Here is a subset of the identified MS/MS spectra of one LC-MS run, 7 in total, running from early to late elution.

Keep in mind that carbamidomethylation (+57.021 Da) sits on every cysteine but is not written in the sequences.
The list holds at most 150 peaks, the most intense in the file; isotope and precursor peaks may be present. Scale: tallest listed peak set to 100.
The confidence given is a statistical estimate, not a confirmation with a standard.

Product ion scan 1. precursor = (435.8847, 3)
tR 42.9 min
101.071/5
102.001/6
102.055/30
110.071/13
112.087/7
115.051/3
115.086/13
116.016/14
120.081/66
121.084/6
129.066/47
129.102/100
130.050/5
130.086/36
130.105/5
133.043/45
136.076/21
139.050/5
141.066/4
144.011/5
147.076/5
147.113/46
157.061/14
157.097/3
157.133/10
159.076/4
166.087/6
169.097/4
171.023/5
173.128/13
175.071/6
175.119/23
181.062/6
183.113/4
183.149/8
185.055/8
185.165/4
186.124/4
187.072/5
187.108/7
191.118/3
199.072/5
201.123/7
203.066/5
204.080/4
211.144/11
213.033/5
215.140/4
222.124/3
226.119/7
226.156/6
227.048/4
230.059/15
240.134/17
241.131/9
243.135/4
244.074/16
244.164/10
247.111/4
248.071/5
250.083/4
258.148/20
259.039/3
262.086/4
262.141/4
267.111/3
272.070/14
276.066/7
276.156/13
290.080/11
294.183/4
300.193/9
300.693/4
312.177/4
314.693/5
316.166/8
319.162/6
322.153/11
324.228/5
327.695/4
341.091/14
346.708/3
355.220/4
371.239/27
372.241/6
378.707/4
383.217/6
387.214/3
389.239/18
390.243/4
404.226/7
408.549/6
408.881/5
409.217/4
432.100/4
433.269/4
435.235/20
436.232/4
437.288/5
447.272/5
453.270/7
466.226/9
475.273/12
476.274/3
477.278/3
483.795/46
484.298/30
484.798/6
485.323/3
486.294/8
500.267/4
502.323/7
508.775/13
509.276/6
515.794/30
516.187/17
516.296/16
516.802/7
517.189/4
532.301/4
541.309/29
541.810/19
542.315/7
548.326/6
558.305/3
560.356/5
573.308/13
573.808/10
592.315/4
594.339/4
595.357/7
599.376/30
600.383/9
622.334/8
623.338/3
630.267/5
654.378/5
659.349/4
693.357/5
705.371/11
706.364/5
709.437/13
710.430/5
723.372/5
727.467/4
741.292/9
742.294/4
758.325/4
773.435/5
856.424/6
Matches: {"CDTRPQLLM(+15.99)R": "90%"}
Calculated monoisotopic mass: 1304.6329 Da | Backbone bonds with an ion: 7 of 9
Peak assignments:
Imm-Q: 101.071
Imm-R-NH3: 112.087
a1: 133.043
y1: 175.119
a2: 248.071
b4 2+: 267.111
b2: 276.066
y2: 322.153
y3-CH4SO: 371.239
y3-CH4SO iso1: 372.241
y6-NH3 2+: 378.707
y8-CH4SO 2+: 483.795
y8-CH4SO 2+ iso1: 484.298
y8-CH4SO 2+ iso2: 484.798
y8 2+: 515.794
b4-NH3: 516.187
y8 2+ iso1: 516.296
y8 2+ iso2: 516.802
b4-NH3 iso1: 517.189
y9-CH4SO 2+: 541.309
y9-CH4SO 2+ iso1: 541.810
y9-CH4SO 2+ iso2: 542.315
y4: 548.326
y9 2+: 573.308
y9 2+ iso1: 573.808
b5: 630.267
y5-NH3: 659.349
y6-CH4SO: 709.437
b6-NH3: 741.292
b6-NH3 iso1: 742.294
b6: 758.325
y6: 773.435
Likely also present: ECCEKPLLEK, 3+, precursor 435.88. Ions: y1 147.113, y2 276.156, b2 290.080, y3 389.239, y4 502.323, y5 599.376, y6 727.467

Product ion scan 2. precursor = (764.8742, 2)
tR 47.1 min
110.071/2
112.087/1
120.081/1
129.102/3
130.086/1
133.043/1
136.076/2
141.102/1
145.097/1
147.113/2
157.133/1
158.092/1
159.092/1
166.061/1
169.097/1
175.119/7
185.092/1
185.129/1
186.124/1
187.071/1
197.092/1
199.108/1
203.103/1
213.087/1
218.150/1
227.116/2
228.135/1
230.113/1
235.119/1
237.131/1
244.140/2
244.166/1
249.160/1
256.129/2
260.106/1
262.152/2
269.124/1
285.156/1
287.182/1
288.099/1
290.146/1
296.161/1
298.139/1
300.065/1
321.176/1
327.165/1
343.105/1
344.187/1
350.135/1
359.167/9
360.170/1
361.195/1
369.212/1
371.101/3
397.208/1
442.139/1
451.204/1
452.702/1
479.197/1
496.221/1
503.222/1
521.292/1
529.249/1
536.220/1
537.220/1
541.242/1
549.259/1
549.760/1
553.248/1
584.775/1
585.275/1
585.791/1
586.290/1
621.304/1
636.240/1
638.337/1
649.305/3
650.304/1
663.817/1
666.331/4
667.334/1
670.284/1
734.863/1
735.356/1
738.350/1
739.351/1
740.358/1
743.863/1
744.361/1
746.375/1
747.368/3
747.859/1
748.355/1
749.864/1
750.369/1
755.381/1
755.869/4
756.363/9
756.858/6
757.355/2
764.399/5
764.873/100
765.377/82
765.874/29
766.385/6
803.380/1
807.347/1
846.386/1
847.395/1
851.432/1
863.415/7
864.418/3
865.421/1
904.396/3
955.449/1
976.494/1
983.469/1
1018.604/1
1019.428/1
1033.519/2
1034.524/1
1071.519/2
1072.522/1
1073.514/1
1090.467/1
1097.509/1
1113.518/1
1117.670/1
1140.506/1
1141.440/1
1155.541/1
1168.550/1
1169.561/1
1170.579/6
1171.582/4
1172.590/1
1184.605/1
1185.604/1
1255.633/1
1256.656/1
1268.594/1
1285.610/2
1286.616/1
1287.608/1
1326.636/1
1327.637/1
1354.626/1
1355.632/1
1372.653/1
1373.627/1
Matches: {"SRDHGLPGYNAWR": "99%"}
Calculated monoisotopic mass: 1527.7331 Da | Backbone bonds with an ion: 9 of 12
Peak assignments:
Imm-H: 110.071
Imm-R-NH3: 112.087
Imm-Y: 136.076
y1-NH3: 158.092
Imm-W: 159.092
y1: 175.119
b2-NH3: 227.116
b2: 244.140
b3: 359.167
b3 iso1: 360.170
y2: 361.195
b4-NH3: 479.197
b4: 496.221
int PGYNA: 503.222
y4-NH3: 529.249
b5-NH3: 536.220
b5-NH3 iso1: 537.220
b10 2+: 549.259
b10 2+ iso1: 549.760
b5: 553.248
b11 2+: 584.775
b11 2+ iso1: 585.275
y10 2+: 585.791
y10 2+ iso1: 586.290
a6: 638.337
b6-NH3: 649.305
b6-NH3 iso1: 650.304
b6: 666.331
b6 iso1: 667.334
parent-H2O 2+: 755.869
parent-NH3 2+: 756.363
parent-NH3 2+ iso1: 756.858
parent-NH3 2+ iso2: 757.355
parent 2+: 764.873
parent 2+ iso1: 765.377
parent 2+ iso2: 765.874
b8-NH3: 803.380
y7-NH3: 846.386
y7-NH3 iso1: 847.395
y7: 863.415
y7 iso1: 864.418
y7 iso2: 865.421
y8: 976.494
b9: 983.469
y9: 1033.519
y9 iso1: 1034.524
b10: 1097.509
b11: 1168.550
b11 iso1: 1169.561
y10: 1170.579
y10 iso1: 1171.582
y10 iso2: 1172.590
y11: 1285.610
y11 iso1: 1286.616
y11 iso2: 1287.608
a12: 1326.636
a12 iso1: 1327.637
b12: 1354.626
b12 iso1: 1355.632

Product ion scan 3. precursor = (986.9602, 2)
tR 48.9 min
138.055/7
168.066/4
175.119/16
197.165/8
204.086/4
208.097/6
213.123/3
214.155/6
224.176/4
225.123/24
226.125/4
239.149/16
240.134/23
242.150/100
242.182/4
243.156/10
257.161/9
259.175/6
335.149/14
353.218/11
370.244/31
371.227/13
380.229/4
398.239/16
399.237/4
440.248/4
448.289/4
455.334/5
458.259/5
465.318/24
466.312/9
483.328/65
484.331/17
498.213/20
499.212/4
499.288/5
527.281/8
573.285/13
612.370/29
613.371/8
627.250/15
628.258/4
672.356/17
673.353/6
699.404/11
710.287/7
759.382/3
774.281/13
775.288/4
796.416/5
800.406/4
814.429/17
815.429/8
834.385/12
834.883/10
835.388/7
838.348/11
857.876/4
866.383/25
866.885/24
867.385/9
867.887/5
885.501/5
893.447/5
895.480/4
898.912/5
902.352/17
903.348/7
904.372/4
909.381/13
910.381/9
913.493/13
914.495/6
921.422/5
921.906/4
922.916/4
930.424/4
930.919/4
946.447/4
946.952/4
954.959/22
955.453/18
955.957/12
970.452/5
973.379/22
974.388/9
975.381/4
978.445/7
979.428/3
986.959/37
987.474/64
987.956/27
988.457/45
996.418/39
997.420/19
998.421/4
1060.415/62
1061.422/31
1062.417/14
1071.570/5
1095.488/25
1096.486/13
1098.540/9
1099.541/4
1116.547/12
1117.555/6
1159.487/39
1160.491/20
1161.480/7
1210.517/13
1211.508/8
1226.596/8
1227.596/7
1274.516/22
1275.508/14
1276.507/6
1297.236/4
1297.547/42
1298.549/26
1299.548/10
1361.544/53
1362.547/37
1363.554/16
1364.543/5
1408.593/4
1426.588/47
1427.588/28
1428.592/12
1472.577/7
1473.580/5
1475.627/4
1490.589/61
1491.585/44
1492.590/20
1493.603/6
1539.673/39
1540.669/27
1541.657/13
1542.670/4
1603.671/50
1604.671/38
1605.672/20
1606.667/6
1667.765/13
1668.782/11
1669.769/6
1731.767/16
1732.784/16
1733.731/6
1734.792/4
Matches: {"IQKLESDVSAQM(+15.99)EYCR": "99%"}
Calculated monoisotopic mass: 1971.9030 Da | Backbone bonds with an ion: 15 of 15
Peak assignments:
y1: 175.119
a2: 214.155
b2-NH3: 225.123
b2-NH3 iso1: 226.125
b2: 242.150
b2 iso1: 243.156
int QK: 257.161
y2: 335.149
b3-NH3: 353.218
b3: 370.244
int KLE: 371.227
a4: 455.334
int KLES: 458.259
b4-H2O: 465.318
b4: 483.328
b4 iso1: 484.331
y3: 498.213
y3 iso1: 499.212
int QKLE: 499.288
b10-H2O 2+: 527.281
b5: 612.370
b5 iso1: 613.371
y4: 627.250
y4 iso1: 628.258
b6: 699.404
y5-CH4SO: 710.287
y5: 774.281
y5 iso1: 775.288
b7-H2O: 796.416
b7: 814.429
b7 iso1: 815.429
y14-CH4SO 2+: 834.385
y14-CH4SO 2+ iso1: 834.883
y14-CH4SO 2+ iso2: 835.388
y6-CH4SO: 838.348
y14 2+: 866.383
y14 2+ iso1: 866.885
y14 2+ iso2: 867.385
y14 2+ iso3: 867.887
a8: 885.501
b8-H2O: 895.480
y6: 902.352
y6 iso1: 903.348
y7-CH4SO: 909.381
y7-CH4SO iso1: 910.381
b8: 913.493
b8 iso1: 914.495
y15-NH3 2+: 921.906
y15 2+: 930.424
y15 2+ iso1: 930.919
parent-CH4SO 2+: 954.959
parent-CH4SO 2+ iso1: 955.453
parent-CH4SO 2+ iso2: 955.957
y7: 973.379
y7 iso1: 974.388
parent-NH3 2+: 978.445
parent 2+: 986.959
y8-CH4SO: 996.418
y8-CH4SO iso1: 997.420
y8-CH4SO iso2: 998.421
y8: 1060.415
y8 iso1: 1061.422
y8 iso2: 1062.417
b10: 1071.570
y9-CH4SO: 1095.488
y9-CH4SO iso1: 1096.486
y9: 1159.487
y9 iso1: 1160.491
y10-CH4SO: 1210.517
y10: 1274.516
y11-CH4SO: 1297.547
y11-CH4SO iso1: 1298.549
y11-CH4SO iso2: 1299.548
y11: 1361.544
y11 iso1: 1362.547
y11 iso2: 1363.554
y12-CH4SO: 1426.588
y12-CH4SO iso1: 1427.588
y12-CH4SO iso2: 1428.592
y12-H2O: 1472.577
y12-H2O iso1: 1473.580
y12: 1490.589
y12 iso1: 1491.585
y12 iso2: 1492.590
y12 iso3: 1493.603
y13-CH4SO: 1539.673
y13-CH4SO iso1: 1540.669
y13: 1603.671
y13 iso1: 1604.671
y13 iso2: 1605.672
y13 iso3: 1606.667
y14-CH4SO: 1667.765
y14-CH4SO iso1: 1668.782
y14: 1731.767
y14 iso1: 1732.784
b15-CH4SO: 1734.792

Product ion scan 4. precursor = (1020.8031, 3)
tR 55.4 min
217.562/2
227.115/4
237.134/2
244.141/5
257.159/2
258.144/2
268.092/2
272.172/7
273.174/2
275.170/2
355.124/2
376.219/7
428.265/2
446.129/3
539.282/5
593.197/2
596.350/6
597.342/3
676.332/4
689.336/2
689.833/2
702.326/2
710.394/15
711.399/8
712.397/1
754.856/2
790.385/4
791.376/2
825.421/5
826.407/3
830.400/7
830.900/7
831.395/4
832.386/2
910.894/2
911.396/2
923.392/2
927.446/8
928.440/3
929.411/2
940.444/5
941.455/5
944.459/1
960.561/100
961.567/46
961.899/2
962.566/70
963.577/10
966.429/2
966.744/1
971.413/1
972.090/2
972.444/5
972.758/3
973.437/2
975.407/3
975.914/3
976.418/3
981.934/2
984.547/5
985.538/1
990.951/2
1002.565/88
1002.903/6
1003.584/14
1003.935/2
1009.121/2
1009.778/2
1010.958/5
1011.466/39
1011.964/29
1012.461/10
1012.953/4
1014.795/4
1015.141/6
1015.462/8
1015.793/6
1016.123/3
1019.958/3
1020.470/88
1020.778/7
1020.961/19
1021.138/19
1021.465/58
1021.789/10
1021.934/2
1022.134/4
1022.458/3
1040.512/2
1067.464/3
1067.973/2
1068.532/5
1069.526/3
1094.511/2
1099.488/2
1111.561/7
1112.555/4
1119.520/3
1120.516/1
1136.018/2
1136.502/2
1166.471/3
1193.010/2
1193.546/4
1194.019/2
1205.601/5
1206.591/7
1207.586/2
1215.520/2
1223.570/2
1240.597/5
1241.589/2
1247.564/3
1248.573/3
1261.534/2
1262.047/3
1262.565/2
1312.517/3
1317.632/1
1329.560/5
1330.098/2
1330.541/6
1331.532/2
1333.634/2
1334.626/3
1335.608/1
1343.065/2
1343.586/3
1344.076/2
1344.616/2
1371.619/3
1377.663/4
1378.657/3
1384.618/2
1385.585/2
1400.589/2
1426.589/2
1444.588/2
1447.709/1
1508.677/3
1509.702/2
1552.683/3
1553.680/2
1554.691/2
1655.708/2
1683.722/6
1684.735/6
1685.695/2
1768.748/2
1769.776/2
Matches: {"SRW(+15.99)QQGNVFSCSVMHEALHNHYTQK": "99%"}
Calculated monoisotopic mass: 3059.3879 Da | Backbone bonds with an ion: 16 of 24
Peak assignments:
b2-NH3: 227.115
b2: 244.141
y2-H2O: 257.159
y2-NH3: 258.144
y2: 275.170
y3: 376.219
y4: 539.282
y5: 676.332
y11 2+: 689.336
y11 2+ iso1: 689.833
b5: 702.326
y12 2+: 754.856
y6: 790.385
b15 2+: 910.894
b15 2+ iso1: 911.396
y7: 927.446
b16-H2O 2+: 966.429
b8: 972.444
b16 2+: 975.407
b16 2+ iso1: 975.914
b16 2+ iso2: 976.418
b17 2+: 1010.958
parent-H2O 3+: 1014.795
y8: 1040.512
b18 2+: 1067.464
b18 2+ iso1: 1067.973
y18 2+: 1094.511
y9: 1111.561
y9 iso1: 1112.555
b9: 1119.520
b9 iso1: 1120.516
b19 2+: 1136.018
b20 2+: 1193.010
y10-NH3: 1223.570
y10: 1240.597
b22 2+: 1343.065
y11: 1377.663
y11 iso1: 1378.657
b23-H2O 2+: 1384.618
y23-NH3 2+: 1400.589
y12: 1508.677
b13: 1552.683
b13 iso1: 1553.680
b13 iso2: 1554.691
b14: 1683.722
b14 iso1: 1684.735

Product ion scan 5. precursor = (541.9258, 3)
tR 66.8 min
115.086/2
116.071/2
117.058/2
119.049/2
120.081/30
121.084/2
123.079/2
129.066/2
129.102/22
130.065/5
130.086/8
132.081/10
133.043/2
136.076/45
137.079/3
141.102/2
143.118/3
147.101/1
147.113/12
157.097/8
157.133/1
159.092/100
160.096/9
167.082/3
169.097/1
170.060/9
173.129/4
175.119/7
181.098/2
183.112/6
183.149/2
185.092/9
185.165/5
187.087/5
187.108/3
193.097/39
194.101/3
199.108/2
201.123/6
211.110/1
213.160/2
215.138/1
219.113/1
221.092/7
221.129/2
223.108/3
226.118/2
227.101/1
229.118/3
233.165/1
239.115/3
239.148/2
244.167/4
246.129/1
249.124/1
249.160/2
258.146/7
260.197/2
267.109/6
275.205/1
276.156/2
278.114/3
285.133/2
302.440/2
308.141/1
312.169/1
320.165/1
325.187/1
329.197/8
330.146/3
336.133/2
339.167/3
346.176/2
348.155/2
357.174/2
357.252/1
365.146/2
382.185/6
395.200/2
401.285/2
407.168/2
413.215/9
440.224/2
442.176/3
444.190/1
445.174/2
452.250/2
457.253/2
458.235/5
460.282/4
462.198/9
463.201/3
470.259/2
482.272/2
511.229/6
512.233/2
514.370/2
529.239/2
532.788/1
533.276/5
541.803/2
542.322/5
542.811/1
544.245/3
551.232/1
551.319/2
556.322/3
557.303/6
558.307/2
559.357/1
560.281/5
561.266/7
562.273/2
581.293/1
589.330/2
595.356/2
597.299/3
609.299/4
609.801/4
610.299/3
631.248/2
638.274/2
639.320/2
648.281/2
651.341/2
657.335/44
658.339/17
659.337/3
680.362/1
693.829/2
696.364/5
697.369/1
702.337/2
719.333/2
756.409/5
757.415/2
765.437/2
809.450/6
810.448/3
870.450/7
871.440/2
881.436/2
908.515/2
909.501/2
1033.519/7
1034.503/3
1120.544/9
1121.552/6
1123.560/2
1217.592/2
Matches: {"GYWPSYNVPFHEK": "99%"}
Calculated monoisotopic mass: 1622.7518 Da | Backbone bonds with an ion: 11 of 12
Peak assignments:
Imm-F: 120.081
Imm-F iso1: 121.084
y1-H2O: 129.102
y1-NH3: 130.086
Imm-Y: 136.076
Imm-Y iso1: 137.079
y1: 147.113
int PS-CO: 157.097
Imm-W: 159.092
Imm-W iso1: 160.096
int PS-H2O: 167.082
int PS: 185.092
a2: 193.097
a2 iso1: 194.101
b2: 221.092
int HE-CO: 239.115
y2-H2O: 258.146
int HE: 267.109
y2: 276.156
int YN: 278.114
int FH: 285.133
y5-H2O 2+: 320.165
int PSY-H2O: 330.146
int PSY: 348.155
int SYN: 365.146
int PFH: 382.185
y3-H2O: 395.200
b3: 407.168
y3: 413.215
int PSYN: 462.198
int PSYN iso1: 463.201
int PFHE: 511.229
int PFHE iso1: 512.233
y4: 560.281
int PSYNV: 561.266
int PSYNV iso1: 562.273
y10 2+: 609.299
y10 2+ iso1: 609.801
y10 2+ iso2: 610.299
y5-H2O: 639.320
y5: 657.335
y5 iso1: 658.339
y5 iso2: 659.337
y11-NH3 2+: 693.829
y11 2+: 702.337
y6: 756.409
y6 iso1: 757.415
y7: 870.450
y8: 1033.519
y9: 1120.544
y9 iso1: 1121.552
y10: 1217.592

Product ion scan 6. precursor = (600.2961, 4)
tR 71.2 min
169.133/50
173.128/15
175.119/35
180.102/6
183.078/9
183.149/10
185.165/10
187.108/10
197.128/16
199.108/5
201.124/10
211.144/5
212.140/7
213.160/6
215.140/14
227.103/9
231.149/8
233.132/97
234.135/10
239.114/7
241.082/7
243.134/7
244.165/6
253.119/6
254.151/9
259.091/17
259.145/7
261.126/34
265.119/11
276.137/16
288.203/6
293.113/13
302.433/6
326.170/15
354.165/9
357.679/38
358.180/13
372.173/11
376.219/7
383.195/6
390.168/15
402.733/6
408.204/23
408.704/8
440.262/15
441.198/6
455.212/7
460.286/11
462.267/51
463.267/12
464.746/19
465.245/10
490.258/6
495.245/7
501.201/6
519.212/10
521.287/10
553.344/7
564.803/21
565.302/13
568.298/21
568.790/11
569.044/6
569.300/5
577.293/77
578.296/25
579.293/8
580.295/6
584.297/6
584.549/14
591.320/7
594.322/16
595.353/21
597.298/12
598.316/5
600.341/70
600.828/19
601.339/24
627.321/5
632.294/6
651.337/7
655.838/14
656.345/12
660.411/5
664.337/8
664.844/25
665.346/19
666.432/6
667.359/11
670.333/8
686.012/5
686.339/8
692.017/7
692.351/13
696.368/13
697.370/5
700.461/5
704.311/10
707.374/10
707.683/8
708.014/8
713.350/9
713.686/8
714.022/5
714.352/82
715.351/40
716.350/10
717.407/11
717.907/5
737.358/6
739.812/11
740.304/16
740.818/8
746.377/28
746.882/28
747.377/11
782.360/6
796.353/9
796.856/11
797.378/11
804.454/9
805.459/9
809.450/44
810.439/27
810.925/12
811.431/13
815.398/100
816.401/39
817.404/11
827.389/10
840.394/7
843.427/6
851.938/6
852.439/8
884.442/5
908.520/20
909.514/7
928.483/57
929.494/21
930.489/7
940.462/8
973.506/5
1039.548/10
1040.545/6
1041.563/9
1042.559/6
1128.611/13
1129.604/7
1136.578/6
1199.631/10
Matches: {"M(+15.99)LEEIM(+15.99)KYEASILTHDSSIR": "99%"}
Calculated monoisotopic mass: 2397.1556 Da | Backbone bonds with an ion: 16 of 19
Peak assignments:
int SI-CO: 173.128
y1: 175.119
b2-CH4SO: 197.128
int SI: 201.124
int LT: 215.140
a2: 233.132
a2 iso1: 234.135
int TH: 239.114
int EE-H2O: 241.082
int LE: 243.134
int EE: 259.091
b2: 261.126
int YE-CO: 265.119
int M(+15.99)K: 276.137
y2: 288.203
int YE: 293.113
b3-CH4SO: 326.170
int LEE-H2O: 354.165
y6 2+: 357.679
y6 2+ iso1: 358.180
int LEE: 372.173
b3: 390.168
y7 2+: 408.204
y7 2+ iso1: 408.704
b4-CH4SO: 455.212
y4: 462.267
y4 iso1: 463.267
y8 2+: 464.746
y8 2+ iso1: 465.245
b4-H2O: 501.201
b4: 519.212
y9 2+: 521.287
y10 2+: 564.803
y10 2+ iso1: 565.302
b5-CH4SO: 568.298
b5-CH4SO iso1: 569.300
y5: 577.293
y5 iso1: 578.296
parent-CH4SO 4+: 584.297
parent-CH4SO 4+ iso1: 584.549
y11-H2O 2+: 591.320
y16 3+: 627.321
b5: 632.294
y12-H2O 2+: 655.838
y12-H2O 2+ iso1: 656.345
y12 2+: 664.844
y12 2+ iso1: 665.346
y17 3+: 670.333
y18 3+: 713.350
y18 3+ iso1: 713.686
y18 3+ iso2: 714.022
y6: 714.352
y6 iso1: 715.351
y6 iso2: 716.350
y13 2+: 746.377
y13 2+ iso1: 746.882
y13 2+ iso2: 747.377
y7: 815.398
y7 iso1: 816.401
y7 iso2: 817.404
b7-CH4SO: 843.427
y8: 928.483
y8 iso1: 929.494
y9: 1041.563
y9 iso1: 1042.559
y11: 1199.631

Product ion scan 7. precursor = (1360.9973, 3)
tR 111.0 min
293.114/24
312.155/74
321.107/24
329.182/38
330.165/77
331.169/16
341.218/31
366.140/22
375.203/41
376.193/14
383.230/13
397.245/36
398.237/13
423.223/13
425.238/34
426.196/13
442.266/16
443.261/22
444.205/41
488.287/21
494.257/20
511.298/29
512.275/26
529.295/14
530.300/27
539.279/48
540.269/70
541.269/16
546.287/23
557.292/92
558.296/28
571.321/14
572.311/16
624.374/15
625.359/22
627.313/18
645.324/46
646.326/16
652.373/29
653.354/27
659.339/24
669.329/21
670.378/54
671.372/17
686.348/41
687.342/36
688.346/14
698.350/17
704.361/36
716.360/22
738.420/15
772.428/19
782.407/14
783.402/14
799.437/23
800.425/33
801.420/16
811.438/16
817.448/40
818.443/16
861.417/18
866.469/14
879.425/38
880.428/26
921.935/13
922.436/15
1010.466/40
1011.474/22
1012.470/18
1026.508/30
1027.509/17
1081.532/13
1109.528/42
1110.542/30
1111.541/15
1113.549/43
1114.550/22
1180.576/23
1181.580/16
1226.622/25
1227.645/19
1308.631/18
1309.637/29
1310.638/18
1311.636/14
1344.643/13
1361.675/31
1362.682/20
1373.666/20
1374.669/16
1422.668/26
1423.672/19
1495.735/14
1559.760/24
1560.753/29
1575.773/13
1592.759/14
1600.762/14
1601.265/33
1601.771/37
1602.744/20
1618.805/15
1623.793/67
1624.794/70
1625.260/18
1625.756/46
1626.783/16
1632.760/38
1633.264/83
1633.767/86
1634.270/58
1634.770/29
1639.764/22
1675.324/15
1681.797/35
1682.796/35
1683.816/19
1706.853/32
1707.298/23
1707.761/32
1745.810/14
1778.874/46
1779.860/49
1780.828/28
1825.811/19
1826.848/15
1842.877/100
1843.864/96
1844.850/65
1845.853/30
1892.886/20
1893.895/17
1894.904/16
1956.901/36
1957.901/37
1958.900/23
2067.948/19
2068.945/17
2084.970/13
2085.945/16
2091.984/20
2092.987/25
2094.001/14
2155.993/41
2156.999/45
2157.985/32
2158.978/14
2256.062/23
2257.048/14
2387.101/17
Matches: {"IDTINLFPATLFDAYMVAQNPGEWM(+15.99)LSCQNLNHLK": "99%"}
Calculated monoisotopic mass: 4079.9584 Da | Backbone bonds with an ion: 18 of 34
Peak assignments:
b3-H2O: 312.155
int TIN: 329.182
b3: 330.165
b3 iso1: 331.169
int INL: 341.218
int NLF: 375.203
int PATL: 383.230
b4-H2O: 425.238
int TINL: 442.266
int DTIN: 444.205
int INLF: 488.287
y4: 511.298
a5: 529.295
int PATLF: 530.300
b5-H2O: 539.279
b5-NH3: 540.269
b5-NH3 iso1: 541.269
b5: 557.292
b5 iso1: 558.296
y5: 624.374
int PATLFD: 645.324
int PATLFD iso1: 646.326
b6-H2O: 652.373
b6-NH3: 653.354
b6: 670.378
y11 2+: 687.342
y6: 738.420
b7-H2O: 799.437
b7-NH3: 800.425
b7: 817.448
y7: 866.469
y15 2+: 921.935
y15 2+ iso1: 922.436
y8: 1026.508
y8 iso1: 1027.509
y9: 1113.549
y9 iso1: 1114.550
y10: 1226.622
y11: 1373.666
y11 iso1: 1374.669
y12-CH4SO: 1495.735
y12: 1559.760
y12 iso1: 1560.753
y28-CH4SO 2+: 1600.762
y28-CH4SO 2+ iso1: 1601.265
y28-CH4SO 2+ iso2: 1601.771
y28-H2O 2+: 1623.793
y13-CH4SO: 1624.794
y28 2+: 1632.760
y28 2+ iso1: 1633.264
y28 2+ iso2: 1633.767
y28 2+ iso3: 1634.270
y14: 1745.810
y15-NH3: 1825.811
y15: 1842.877
y16: 1956.901
y16 iso1: 1957.901
y16 iso2: 1958.900
y17-NH3: 2067.948
y17-NH3 iso1: 2068.945
y17: 2084.970
y18: 2155.993
y18 iso1: 2156.999
y18 iso2: 2157.985
y18 iso3: 2158.978

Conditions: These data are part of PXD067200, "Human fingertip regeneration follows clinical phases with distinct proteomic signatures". Species sampled: Homo sapiens. Sample conditions: material: wound fluid; clinical group: fingertip amputation wound; treatment: silicone finger cap. Enzyme used for proteolysis: trypsin. The experiment used Q Exactive HF as its mass spectrometer.